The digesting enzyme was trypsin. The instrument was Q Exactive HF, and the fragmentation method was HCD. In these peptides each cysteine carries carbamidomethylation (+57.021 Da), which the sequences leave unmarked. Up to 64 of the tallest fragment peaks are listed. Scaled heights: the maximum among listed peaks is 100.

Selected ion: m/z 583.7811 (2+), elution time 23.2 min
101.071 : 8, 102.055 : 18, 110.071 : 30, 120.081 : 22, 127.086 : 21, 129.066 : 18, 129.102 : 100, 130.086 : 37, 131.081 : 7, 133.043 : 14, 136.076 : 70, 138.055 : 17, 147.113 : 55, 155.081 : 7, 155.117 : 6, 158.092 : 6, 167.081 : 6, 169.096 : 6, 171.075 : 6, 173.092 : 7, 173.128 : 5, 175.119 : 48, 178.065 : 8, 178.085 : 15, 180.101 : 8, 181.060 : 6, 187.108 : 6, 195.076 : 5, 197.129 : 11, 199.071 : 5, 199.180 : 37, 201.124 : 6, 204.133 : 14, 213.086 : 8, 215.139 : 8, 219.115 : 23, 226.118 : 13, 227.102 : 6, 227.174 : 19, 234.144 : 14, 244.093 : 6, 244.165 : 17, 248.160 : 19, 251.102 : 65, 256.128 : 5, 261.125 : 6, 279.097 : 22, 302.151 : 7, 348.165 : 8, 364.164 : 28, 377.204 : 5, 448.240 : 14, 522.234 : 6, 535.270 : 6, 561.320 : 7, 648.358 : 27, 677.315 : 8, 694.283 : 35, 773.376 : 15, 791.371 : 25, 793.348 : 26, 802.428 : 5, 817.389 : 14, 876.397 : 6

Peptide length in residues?
The peptide has 11 residues.

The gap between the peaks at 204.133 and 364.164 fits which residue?
Delta = 160.031; match: cysteine (C) with carbamidomethylation (residue mass 160.031).

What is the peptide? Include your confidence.
LLM(+15.99)VGDSACGK
Estimated probability: 0.99
Also possible: nothing close

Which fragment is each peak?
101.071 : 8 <?>, 102.055 : 18 <?>, 110.071 : 30 <?>, 120.081 : 22 <?>, 127.086 : 21 <?>, 129.066 : 18 <?>, 129.102 : 100 <y1-H2O>, 130.086 : 37 <y1-NH3>, 131.081 : 7 <?>, 133.043 : 14 <imm. C(cam)>, 136.076 : 70 <?>, 138.055 : 17 <?>, 147.113 : 55 <y1>, 155.081 : 7 <?>, 155.117 : 6 <?>, 158.092 : 6 <?>, 167.081 : 6 <?>, 169.096 : 6 <?>, 171.075 : 6 <?>, 173.092 : 7 <?>, 173.128 : 5 <?>, 175.119 : 48 <?>, 178.065 : 8 <?>, 178.085 : 15 <?>, 180.101 : 8 <?>, 181.060 : 6 <?>, 187.108 : 6 <y2-NH3>, 195.076 : 5 <?>, 197.129 : 11 <?>, 199.071 : 5 <?>, 199.180 : 37 <a2>, 201.124 : 6 <?>, 204.133 : 14 <y2>, 213.086 : 8 <?>, 215.139 : 8 <?>, 219.115 : 23 <?>, 226.118 : 13 <?>, 227.102 : 6 <?>, 227.174 : 19 <b2>, 234.144 : 14 <?>, 244.093 : 6 <?>, 244.165 : 17 <?>, 248.160 : 19 <?>, 251.102 : 65 <?>, 256.128 : 5 <?>, 261.125 : 6 <?>, 279.097 : 22 <?>, 302.151 : 7 <?>, 348.165 : 8 <?>, 364.164 : 28 <y3>, 377.204 : 5 <?>, 448.240 : 14 <?>, 522.234 : 6 <y5>, 535.270 : 6 <?>, 561.320 : 7 <?>, 648.358 : 27 <?>, 677.315 : 8 <?>, 694.283 : 35 <y7>, 773.376 : 15 <?>, 791.371 : 25 <?>, 793.348 : 26 <y8>, 802.428 : 5 <?>, 817.389 : 14 <?>, 876.397 : 6 <?>
Likely co-fragmented peptide: CQDLISATEK (2+), giving y3 377.204, y4 448.240, y5 535.270, y6 648.358